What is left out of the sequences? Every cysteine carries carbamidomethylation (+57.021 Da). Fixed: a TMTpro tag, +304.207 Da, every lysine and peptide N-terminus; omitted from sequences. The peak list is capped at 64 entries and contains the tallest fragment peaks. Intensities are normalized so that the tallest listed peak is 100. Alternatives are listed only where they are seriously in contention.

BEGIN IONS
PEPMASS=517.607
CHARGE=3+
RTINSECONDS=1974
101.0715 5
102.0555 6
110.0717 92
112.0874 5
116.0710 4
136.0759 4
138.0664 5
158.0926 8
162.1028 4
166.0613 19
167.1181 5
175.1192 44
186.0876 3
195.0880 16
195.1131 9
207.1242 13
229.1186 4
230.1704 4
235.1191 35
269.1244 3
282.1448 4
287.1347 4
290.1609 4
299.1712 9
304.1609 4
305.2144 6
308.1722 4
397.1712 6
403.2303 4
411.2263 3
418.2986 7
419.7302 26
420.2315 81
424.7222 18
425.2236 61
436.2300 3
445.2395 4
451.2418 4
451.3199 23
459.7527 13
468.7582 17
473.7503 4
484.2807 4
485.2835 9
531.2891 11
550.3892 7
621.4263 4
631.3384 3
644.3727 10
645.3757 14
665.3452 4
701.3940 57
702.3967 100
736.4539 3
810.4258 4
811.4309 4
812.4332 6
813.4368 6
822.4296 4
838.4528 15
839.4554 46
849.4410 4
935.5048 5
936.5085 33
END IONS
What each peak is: 175.1192 (y1); 531.2891 (y4); 158.0926 (y1-NH3); 418.2986 (b1); 305.2144 (intact tag); 102.0555 (immonium E); 101.0715 (immonium Q); 112.0874 (immonium R-NH3); 287.1347 (y2-NH3); 304.1609 (y2)
Likeliest peptide: LQGENSSLNER [fairly confident]
PTMs: only the fixed ones
Molecular formula: C57[13C]7H108N18[15N]2O24
Monoisotopic mass: 1549.8021 Da
Share of listed intensity explained: 10%
Backbone bonds with an ion: 4 of 10
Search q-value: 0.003
Residues whose order the peaks leave open: Q2-S7, L8-N9

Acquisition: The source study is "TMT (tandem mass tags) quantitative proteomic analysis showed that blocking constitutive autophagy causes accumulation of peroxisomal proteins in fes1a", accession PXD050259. Species: Arabidopsis thaliana. Sample conditions: material: seedlings; medium: MS solid medium. Proteolysis was carried out with trypsin. Recorded with HCD fragmentation (instrument: Q Exactive HF).